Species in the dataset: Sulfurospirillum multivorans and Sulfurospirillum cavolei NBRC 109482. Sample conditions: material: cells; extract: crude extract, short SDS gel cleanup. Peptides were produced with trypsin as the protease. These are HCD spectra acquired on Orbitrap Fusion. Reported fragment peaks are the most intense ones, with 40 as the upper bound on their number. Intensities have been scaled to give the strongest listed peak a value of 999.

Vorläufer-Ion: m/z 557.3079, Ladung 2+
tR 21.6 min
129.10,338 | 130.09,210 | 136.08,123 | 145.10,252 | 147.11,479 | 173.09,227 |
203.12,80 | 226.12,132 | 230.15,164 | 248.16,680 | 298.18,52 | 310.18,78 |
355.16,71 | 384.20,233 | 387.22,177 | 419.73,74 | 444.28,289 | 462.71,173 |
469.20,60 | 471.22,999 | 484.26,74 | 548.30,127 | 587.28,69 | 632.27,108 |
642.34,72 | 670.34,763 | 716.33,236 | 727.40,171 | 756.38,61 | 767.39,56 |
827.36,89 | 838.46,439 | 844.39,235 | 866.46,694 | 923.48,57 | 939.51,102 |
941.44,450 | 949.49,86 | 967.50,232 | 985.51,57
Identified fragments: b6 (670.34); b8 (866.46); y2 (248.16); y1 (147.11); a8 (838.46); y1-H2O (129.10); y4 (444.28); b7^2 (384.20); b9 (967.50); y1-NH3 (130.09); b3 (387.22); y7 (727.40); y2-H2O (230.15); parent-H2O^2 (548.30); a9 (939.51); b9-H2O (949.49); a2 (203.12); b9^2 (484.26); a6 (642.34); b7 (767.39); internal PVT (298.18)
Sequences that fit:
1. VMRPGEPVTK: 99%
Monoisotopic mass: 1112.6012 Da
Matched intensity: 61%
Backbone bonds with an ion: 5 of 9
Protein match: DNA-directed RNA polymerase subunit beta (rpoB, A0AA86AJL6)
Position in protein: 384-393
Protein's organism: Sulfurospirillum multivorans
Observed mass: 1112.601 Da
Stretches of unproven order: V1-R3, P4-E6